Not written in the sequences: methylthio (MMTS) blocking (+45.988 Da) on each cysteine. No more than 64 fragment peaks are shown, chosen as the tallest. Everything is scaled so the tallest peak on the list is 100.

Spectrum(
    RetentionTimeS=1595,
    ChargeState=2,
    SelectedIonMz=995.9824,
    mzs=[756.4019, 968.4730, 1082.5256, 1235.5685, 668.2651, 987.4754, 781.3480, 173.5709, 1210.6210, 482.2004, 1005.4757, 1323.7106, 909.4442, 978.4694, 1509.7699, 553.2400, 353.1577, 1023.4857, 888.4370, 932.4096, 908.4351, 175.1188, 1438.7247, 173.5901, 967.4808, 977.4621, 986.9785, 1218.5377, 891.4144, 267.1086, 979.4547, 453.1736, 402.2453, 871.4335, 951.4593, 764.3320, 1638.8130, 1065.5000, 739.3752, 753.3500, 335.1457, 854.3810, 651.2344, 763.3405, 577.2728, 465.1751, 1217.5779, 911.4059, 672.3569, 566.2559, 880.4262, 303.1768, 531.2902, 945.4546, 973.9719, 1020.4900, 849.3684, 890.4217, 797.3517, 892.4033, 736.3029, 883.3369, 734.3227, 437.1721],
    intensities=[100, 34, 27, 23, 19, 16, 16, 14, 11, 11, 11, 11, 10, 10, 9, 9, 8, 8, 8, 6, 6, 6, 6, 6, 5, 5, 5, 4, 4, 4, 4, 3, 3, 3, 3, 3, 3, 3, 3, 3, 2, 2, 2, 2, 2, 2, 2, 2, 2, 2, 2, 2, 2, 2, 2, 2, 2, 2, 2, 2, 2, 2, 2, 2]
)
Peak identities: 175.1188: y_1; 303.1768: y_2; 402.2453: y_3; 531.2902: y_4; 756.4019: y_6; 871.4335: y_7; 968.4730: y_8; 1082.5256: y_9; 1210.6210: y_10; 1323.7106: y_11; 1438.7247: y_12; 1509.7699: y_13; 1638.8130: y_14; 888.4370: y_15++; 945.4546: y_16++; 353.1577: b_3; 482.2004: b_4; 553.2400: b_5; 668.2651: b_6; 781.3480: b_7; 909.4442: b_8; 1023.4857: b_9; 1235.5685: b_11; 739.3752: y_6-NH3; 951.4593: y_8-NH3; 1065.5000: y_9-NH3; 335.1457: b_3-H2O; 465.1751: b_4-NH3; 651.2344: b_6-NH3; 763.3405: b_7-H2O; 764.3320: b_7-NH3; 1005.4757: b_9-H2O; 1218.5377: b_11-NH3; 753.3500: a_7; 986.9785: p-H2O++; 987.4754: p-NH3++; 267.1086: internal HE; 453.1736: internal HEAD
Proposed peptide: TNHEADLKNPDPQEVQR
Probability correct: 0.99
Could also be: none
Mods: none
Formula: C82H131N27O31
Cleavages seen: 15 of 16
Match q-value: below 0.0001
Protein: Exocrine gland-secreted peptide 1 (Esp1, Q3LHH8)
Location: 40-56
Taxon: Mus musculus

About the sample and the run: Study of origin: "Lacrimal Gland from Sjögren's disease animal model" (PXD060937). The sample analysed here came from Mus musculus. The sample: material: lacrimal gland; strain: BALB/c; health: healthy control; time: 38 weeks of age; extract: urea lysate, S-Trap tryptic digest. The protein sample was treated with trypsin for digestion. Tandem mass spectra were obtained on Orbitrap Fusion ETD by means of HCD fragmentation.